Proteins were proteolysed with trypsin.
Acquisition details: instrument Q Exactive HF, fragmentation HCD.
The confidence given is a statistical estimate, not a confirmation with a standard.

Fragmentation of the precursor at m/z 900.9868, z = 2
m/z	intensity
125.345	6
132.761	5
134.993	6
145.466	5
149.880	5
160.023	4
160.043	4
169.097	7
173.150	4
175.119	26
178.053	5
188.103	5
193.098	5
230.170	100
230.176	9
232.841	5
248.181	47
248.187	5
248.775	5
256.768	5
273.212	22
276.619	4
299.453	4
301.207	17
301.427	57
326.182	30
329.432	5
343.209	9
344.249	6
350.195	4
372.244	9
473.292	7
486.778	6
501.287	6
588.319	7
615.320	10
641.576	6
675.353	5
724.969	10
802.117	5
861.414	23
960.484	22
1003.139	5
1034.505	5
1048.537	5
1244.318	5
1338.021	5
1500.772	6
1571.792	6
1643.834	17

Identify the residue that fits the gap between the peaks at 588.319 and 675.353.
The separation is 87.034, consistent with serine (S) at residue mass 87.032.

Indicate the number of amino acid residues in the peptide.
Length: 16 residues.

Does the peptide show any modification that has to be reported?
Yes, list a TMT 6/10/11-plex tag on the N-terminus.

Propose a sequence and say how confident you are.
[TMT6plex]-AAESSGEVLINASPAR
Confidence: almost certain

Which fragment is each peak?
* 230.17 = tag ion
* 326.18 = y_3-NH3
* 175.12 = y_1
* 861.41 = b_7
* 273.21 = a_1
* 960.48 = b_8
* 301.21 = b_1
* 615.32 = y_6
* 343.21 = y_3
* 372.24 = b_2
* 588.32 = b_4
* 473.29 = a_3
* 501.29 = b_3
* 1500.77 = y_15
* 344.25 = a_2
* 675.35 = b_5

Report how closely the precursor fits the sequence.
The m/z calculates to 900.9863, so the error is +0.6 ppm.

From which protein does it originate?
IQ motif and SEC7 domain-containing protein 3 (Iqsec3, Q3UHJ6), residues 736 to 751.

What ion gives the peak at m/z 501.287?
That peak, m/z 501.287, is b_3: the first 3 residues (AAE), charge 1+.

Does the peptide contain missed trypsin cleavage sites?
Zero missed sites.